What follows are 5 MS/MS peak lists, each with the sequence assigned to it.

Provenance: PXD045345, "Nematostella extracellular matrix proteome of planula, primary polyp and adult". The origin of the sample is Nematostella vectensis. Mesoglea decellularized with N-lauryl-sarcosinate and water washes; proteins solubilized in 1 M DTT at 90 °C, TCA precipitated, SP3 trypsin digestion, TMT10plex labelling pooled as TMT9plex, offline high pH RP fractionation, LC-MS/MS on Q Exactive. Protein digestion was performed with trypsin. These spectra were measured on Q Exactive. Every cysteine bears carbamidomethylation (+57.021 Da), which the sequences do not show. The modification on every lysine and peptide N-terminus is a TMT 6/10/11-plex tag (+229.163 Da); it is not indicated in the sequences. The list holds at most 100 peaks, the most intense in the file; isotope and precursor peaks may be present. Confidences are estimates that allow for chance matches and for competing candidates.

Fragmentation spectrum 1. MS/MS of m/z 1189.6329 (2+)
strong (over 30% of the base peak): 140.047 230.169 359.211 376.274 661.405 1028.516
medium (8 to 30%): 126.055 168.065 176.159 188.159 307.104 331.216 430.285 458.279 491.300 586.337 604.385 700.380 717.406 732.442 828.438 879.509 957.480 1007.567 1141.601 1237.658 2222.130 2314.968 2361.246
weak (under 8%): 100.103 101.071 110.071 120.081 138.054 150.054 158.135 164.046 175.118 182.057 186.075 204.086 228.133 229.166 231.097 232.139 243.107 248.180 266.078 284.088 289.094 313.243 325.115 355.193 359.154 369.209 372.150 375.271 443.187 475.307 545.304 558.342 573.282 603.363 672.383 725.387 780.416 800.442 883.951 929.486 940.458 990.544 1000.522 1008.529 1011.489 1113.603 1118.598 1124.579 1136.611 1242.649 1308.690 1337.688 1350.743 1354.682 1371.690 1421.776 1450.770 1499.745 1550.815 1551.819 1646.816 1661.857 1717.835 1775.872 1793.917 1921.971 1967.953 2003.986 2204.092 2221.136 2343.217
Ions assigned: 101.071 is imm(Q), 120.081 is imm(F), 228.133 is VQ internal, 230.169 is tag ion, 231.097 is TE internal, 243.107 is QN internal, 331.216 is a1, 359.154 is TEQ internal, 359.211 is b1, 372.150 is NQE internal, 376.274 is y1, 430.285 is a2, 443.187 is NQEA internal, 458.279 is b2, 491.300 is y2, 558.342 is a3, 586.337 is b3, 604.385 is y3, 661.405 is y4, 672.383 is a4, 700.380 is b4, 732.442 is y5, 800.442 is a5, 828.438 is b5, 879.509 is y6, 929.486 is a6, 940.458 is b6-NH3, 957.480 is b6, 990.544 is y7-NH3, 1000.522 is a7, 1007.567 is y7, 1011.489 is b7-NH3, 1028.516 is b7, 1113.603 is a8, 1118.598 is y8-H2O, 1124.579 is b8-NH3, 1136.611 is y8, 1141.601 is b8, 1237.658 is y9, 1242.649 is b9, 1350.743 is y10, 1371.690 is b10, 1421.776 is y11, 1499.745 is b11, 1550.815 is y12, 1646.816 is b12, 1661.857 is y13-NH3
Peptide matches:
* EVQNQEAITEQFAGLDK: 0.99
Monoisotopic mass: 2377.2531 Da; Precursor mass error: -0.8 ppm; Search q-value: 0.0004; Protein: Uncharacterized protein (NEMVEDRAFT_v1g222046, A7T431); Residues: 402-418

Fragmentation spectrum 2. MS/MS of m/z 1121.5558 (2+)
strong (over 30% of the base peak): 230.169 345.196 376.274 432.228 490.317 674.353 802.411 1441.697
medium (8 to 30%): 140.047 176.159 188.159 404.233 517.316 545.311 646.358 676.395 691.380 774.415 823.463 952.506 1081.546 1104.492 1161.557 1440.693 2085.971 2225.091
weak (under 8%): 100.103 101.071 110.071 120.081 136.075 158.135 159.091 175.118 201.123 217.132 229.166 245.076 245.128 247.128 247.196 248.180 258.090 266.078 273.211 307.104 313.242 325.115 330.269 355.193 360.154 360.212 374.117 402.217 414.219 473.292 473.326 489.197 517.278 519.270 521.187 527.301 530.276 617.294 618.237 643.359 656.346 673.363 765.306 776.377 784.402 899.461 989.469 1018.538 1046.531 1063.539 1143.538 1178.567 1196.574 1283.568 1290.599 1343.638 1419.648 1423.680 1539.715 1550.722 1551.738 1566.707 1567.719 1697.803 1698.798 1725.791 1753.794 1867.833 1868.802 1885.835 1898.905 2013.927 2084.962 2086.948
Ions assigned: 101.071 is imm(Q), 120.081 is imm(F), 159.091 is imm(W), 201.123 is SL internal, 217.132 is PF-CO internal, 230.169 is tag ion, 245.076 is DE internal, 245.128 is PF internal, 345.196 is b1, 360.154 is PFD internal, 374.117 is DEE internal, 376.274 is y1, 404.233 is a2, 414.219 is b2-H2O, 432.228 is b2, 473.292 is y2-NH3, 489.197 is PFDE internal, 490.317 is y2, 517.316 is a3, 521.187 is FDEE internal, 527.301 is b3-H2O, 545.311 is b3, 618.237 is PFDEE internal, 646.358 is a4, 656.346 is b4-H2O, 674.353 is b4, 676.395 is y3, 765.306 is PFDEEF internal, 774.415 is a5, 784.402 is b5-H2O, 802.411 is b5, 823.463 is y4, 899.461 is b6, 952.506 is y5, 1018.538 is a7, 1046.531 is b7, 1063.539 is y6-H2O, 1081.546 is y6, 1143.538 is b8-H2O, 1161.557 is b8, 1178.567 is y7-H2O, 1196.574 is y7, 1290.599 is b9, 1343.638 is y8, 1419.648 is b10, 1423.680 is y9-NH3, 1440.693 is y9, 1551.738 is y10-NH3, 1566.707 is b11, 1697.803 is y11
Peptide matches:
* DSLEQPFDEEFWNK: 0.99
Monoisotopic mass: 2241.0996 Da; Precursor mass error: -1.1 ppm; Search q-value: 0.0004; Protein: Ion transport domain-containing protein (NEMVEDRAFT_v1g244083, A7SB70); Residues: 33-46

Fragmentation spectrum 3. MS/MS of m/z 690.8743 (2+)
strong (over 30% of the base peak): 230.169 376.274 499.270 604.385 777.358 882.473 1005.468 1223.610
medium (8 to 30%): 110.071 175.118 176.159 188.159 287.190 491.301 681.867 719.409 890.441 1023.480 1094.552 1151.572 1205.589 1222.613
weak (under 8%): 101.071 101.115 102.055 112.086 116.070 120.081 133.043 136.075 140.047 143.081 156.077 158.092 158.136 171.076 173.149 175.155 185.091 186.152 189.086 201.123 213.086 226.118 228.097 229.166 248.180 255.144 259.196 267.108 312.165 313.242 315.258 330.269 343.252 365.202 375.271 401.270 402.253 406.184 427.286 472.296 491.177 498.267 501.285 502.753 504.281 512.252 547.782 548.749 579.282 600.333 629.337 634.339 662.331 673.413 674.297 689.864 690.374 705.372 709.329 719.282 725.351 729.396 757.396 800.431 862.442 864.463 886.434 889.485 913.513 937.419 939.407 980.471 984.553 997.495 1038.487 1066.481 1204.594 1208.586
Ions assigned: 136.075 is imm(Y), 185.091 is PD-CO internal, 213.086 is PD internal, 230.169 is tag ion, 259.196 is a1, 287.190 is b1, 376.274 is y1, 491.177 is PDYD internal, 491.301 is y2, 499.270 is b3, 547.782 is y7++, 604.385 is y3, 634.339 is a4, 662.331 is b4, 681.867 is precursor-H2O++, 719.282 is PDYDID internal, 719.409 is y4, 777.358 is b5, 862.442 is a6, 864.463 is y5-H2O, 882.473 is y5, 890.441 is b6, 980.471 is y6-NH3, 997.495 is y6, 1005.468 is b7, 1094.552 is y7
Peptide matches:
* GPDYDIDK: 0.99
Monoisotopic mass: 1379.7338 Da; Precursor mass error: +0.1 ppm; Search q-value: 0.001; Protein: Major facilitator superfamily (MFS) profile domain-containing protein (NEMVEDRAFT_v1g174480, A7SUJ6); Residues: 200-207

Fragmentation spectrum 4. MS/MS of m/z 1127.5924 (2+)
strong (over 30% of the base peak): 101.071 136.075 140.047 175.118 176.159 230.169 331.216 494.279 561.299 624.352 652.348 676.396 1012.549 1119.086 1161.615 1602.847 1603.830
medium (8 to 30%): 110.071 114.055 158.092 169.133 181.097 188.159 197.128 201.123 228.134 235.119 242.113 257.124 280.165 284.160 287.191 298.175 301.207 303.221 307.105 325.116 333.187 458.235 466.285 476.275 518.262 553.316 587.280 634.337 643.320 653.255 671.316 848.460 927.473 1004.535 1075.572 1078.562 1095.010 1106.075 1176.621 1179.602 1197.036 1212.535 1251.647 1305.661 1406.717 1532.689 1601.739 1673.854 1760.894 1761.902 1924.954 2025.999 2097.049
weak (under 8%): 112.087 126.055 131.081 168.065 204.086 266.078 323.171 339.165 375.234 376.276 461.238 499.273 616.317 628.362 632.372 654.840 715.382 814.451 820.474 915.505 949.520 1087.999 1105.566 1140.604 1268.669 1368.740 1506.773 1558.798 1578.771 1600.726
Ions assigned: 112.087 is imm(R-NH3), 136.075 is imm(Y), 158.092 is y1-NH3, 169.133 is PV-CO internal, 175.118 is y1, 197.128 is PV internal, 201.123 is VT internal, 228.134 is AGV internal, 230.169 is tag ion, 280.165 is PVT-H2O internal, 298.175 is PVT internal, 303.221 is a1, 331.216 is b1, 375.234 is y3, 466.285 is a2, 476.275 is y4, 494.279 is b2, 553.316 is a3, 624.352 is a4, 634.337 is b4-H2O, 652.348 is b4, 676.396 is y6, 820.474 is a6, 848.460 is b6, 949.520 is b7, 1004.535 is y10, 1075.572 is y11, 1078.562 is b8, 1119.086 is precursor-NH3++, 1176.621 is y12, 1179.602 is b9, 1305.661 is y13, 1406.717 is b12, 1578.771 is b14, 1602.847 is y16, 1673.854 is y17, 1760.894 is y18
Peptide matches:
* TYSAPVTETAGVGDTVTTVR: 0.99
Monoisotopic mass: 2253.1691 Da; Precursor mass error: +0.5 ppm; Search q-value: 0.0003

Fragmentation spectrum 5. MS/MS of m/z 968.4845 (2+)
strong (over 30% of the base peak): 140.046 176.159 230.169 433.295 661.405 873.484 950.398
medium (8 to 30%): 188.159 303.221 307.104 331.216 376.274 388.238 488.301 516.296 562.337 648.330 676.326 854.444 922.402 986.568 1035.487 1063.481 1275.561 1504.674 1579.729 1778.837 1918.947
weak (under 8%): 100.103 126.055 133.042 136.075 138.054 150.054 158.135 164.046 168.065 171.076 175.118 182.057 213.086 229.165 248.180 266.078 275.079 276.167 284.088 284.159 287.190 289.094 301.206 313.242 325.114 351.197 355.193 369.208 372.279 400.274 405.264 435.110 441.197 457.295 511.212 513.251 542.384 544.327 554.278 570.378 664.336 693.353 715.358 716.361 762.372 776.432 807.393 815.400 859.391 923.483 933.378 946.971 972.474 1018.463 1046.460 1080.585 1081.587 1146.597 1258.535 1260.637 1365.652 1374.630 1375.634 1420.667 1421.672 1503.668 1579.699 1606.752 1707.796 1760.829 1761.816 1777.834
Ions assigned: 133.042 is imm(C(cam)), 213.086 is PD internal, 230.169 is tag ion, 275.079 is CN internal, 289.094 is QC internal, 303.221 is a1, 331.216 is b1, 376.274 is y1, 388.238 is b2, 433.295 is y2, 435.110 is CNC internal, 441.197 is PDVE internal, 488.301 is a3, 516.296 is b3, 544.327 is y3-H2O, 562.337 is y3, 648.330 is a4, 661.405 is y4, 676.326 is b4, 776.432 is y5, 873.484 is y6, 922.402 is a6, 933.378 is b6-NH3, 950.398 is b6, 986.568 is y7, 1035.487 is a7, 1046.460 is b7-NH3, 1063.481 is b7, 1146.597 is y8, 1258.535 is b9-NH3, 1260.637 is y9, 1275.561 is b9, 1374.630 is b10, 1420.667 is y10, 1503.668 is b11
Peptide matches:
* TGQCNCLPDVEGK: 0.99
Monoisotopic mass: 1934.9596 Da; Precursor mass error: -2.6 ppm; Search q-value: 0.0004; Protein: Laminin subunit beta-1 (NEMVEDRAFT_v1g187372, A7S9X8); Residues: 1032-1044